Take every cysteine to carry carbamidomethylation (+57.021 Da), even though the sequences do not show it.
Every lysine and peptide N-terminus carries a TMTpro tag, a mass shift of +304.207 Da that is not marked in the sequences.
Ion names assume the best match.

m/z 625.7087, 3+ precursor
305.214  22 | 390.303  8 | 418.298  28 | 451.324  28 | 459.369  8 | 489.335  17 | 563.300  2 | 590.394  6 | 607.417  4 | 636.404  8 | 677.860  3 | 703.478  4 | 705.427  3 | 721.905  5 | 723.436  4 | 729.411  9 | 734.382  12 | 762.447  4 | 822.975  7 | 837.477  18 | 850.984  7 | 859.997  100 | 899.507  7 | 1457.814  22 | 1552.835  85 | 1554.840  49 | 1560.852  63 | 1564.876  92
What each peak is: 305.21: cleaved tag | 390.30: a1 | 418.30: b1 | 451.32: y1 | 489.34: b2 | 590.39: y2-17 | 607.42: y2 | 636.40: b3 | 703.48: y3-17 | 705.43: b4-18 | 723.44: b4 | 729.41: y10(2+) | 837.48: b5 | 1457.81: y10
Best hit: LAFSNFGNLRK (0.99)
Modified residues: only the fixed ones; Molecular formula: C74[13C]14H141N19[15N]4O21; Monoisotopic mass: 1874.1023 Da; Cleavages seen: 7 of 10; Species: Homo sapiens; Neutral mass: 1874.104 Da; Stretches of unproven order: F6-L9

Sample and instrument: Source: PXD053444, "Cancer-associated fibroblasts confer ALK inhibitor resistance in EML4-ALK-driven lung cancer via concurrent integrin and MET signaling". The sample derives from Homo sapiens. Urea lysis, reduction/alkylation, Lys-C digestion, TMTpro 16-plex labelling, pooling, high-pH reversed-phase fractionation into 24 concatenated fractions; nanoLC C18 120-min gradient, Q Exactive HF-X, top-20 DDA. Recorded for this sample: run type: fraction series; extract: whole proteome (no phospho-enrichment); tmt channels: vehicle (DMSO) or ALK inhibitor (AL1), monoculture or coculture with fibroblasts, 4 replicates each; fraction: 11.